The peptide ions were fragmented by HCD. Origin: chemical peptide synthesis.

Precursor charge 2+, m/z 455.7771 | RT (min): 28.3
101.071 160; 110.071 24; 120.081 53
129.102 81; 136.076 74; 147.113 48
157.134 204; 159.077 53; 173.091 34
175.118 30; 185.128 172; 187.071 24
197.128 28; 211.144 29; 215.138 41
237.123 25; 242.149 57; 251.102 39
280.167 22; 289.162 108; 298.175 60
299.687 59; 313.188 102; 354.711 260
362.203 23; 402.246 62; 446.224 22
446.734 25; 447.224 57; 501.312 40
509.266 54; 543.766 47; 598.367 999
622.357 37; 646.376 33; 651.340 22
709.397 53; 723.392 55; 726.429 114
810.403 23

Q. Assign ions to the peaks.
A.
175.12,y(1) +R
289.16,y(3) +GG
402.25,y(4) +L
501.31,y(5) +V
598.37,y(6) +P
299.69,y(6)^2
726.43,y(7) +Q
185.13,b(2) +AL
313.19,b(3) +Q
709.40,y(7)-NH3
157.13,a(2)
197.13,internal PV
242.15,internal LQ
101.07,Q immonium

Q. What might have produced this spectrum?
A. {"ALQPVLGGR": 0.99}

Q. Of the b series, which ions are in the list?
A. b2 and b3.